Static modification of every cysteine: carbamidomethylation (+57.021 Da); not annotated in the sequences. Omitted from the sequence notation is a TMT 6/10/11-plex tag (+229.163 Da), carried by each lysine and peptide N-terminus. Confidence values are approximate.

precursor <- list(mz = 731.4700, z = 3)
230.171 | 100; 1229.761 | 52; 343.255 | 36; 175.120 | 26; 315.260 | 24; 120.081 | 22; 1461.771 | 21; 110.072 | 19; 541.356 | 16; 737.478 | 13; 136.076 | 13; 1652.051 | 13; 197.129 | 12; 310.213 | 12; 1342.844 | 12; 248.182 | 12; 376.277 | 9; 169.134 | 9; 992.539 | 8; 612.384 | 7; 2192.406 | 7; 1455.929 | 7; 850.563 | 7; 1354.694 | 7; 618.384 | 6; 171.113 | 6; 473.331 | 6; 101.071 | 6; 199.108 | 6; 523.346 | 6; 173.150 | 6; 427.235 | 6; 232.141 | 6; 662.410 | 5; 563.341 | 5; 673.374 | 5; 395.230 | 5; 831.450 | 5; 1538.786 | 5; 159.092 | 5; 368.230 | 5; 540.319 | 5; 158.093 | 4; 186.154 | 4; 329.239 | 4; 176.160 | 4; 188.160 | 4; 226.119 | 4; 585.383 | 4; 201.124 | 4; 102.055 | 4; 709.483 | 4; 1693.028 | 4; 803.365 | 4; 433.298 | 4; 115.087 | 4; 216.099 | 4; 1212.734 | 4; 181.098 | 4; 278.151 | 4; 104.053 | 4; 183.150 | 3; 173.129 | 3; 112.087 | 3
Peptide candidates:
  LPTPVLLPYKPQVIR	99%
Formula: C100[13C]8H180N22[15N]2O23 | Theoretical neutral mass: 2191.3862 Da | Organism: Homo sapiens
Peak identities:
  101.07 Q immonium
  112.09 R-NH3 immonium
  136.08 Y immonium
  158.09 y1-NH3
  175.12 y1
  230.17 cleaved tag
  310.21 internal-PVL
  315.26 a1
  343.26 b1
  395.23 internal-PTPV
  523.35 b3-H2O
  541.36 b3
  612.38 y5
  618.38 internal-PYK
  709.48 a5
  737.48 b5
  850.56 b6
  1212.73 y8-NH3
  1229.76 y8
  1342.84 y9
  1455.93 y10
  1652.05 y12
  2192.41 p

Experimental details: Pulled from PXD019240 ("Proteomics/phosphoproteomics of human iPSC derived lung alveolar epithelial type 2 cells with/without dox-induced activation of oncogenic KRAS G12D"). The sample under study is from Homo sapiens. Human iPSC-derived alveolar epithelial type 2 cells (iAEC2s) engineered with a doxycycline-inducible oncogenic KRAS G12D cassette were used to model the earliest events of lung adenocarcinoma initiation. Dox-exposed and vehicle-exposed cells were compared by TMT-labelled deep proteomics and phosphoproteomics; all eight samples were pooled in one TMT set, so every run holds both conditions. The protease here was trypsin. Tandem mass spectra were obtained on Q Exactive HF-X. The peak lists were processed by MaxQuant, which moves fragments of known charge to their 1+ m/z.